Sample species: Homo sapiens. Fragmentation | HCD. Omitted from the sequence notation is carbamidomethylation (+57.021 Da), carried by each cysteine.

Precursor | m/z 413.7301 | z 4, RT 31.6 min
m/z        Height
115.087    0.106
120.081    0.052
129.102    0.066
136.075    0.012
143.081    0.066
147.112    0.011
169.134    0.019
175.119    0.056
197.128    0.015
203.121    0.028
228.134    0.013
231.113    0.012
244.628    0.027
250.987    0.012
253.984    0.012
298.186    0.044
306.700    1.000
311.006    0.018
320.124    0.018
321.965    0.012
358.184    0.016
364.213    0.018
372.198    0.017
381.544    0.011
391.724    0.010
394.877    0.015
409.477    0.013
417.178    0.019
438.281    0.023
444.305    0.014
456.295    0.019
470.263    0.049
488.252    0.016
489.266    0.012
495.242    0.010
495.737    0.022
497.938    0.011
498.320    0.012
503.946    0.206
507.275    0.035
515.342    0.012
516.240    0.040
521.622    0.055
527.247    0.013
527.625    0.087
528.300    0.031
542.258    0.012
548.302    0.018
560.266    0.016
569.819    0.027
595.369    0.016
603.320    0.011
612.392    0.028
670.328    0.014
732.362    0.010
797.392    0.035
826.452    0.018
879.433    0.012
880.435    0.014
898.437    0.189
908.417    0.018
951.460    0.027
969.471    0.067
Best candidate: AATNRPNSIDPALRR
Probability: 0.99
Next best: none found
Mods: none
Theoretical neutral mass: 1650.8914 Da
Precursor error: -0.1 ppm
Protein match: Transitional endoplasmic reticulum ATPase (VCP, P55072)
Residues: 345-359
Precursor neutral mass: 1650.891 Da
Residues whose order the peaks leave open: N4-R5, P6-I9, L13-R14
Peak labels: a2 (115.087), b2 (143.081), y1 (175.119), y5-NH3 2+ (298.186), y5 2+ (306.700), y6 2+ (364.213), internal TNR (372.198), prec-NH3 4+ (409.477), internal PALR (438.281), y3 (444.305), y12 3+ (470.263), y13 3+ (503.946), y4 (515.342), internal PNSID (527.247), y14 3+ (527.625), y10 2+ (569.819), y5-NH3 (595.369), y5 (612.392), prec 2+ (826.452)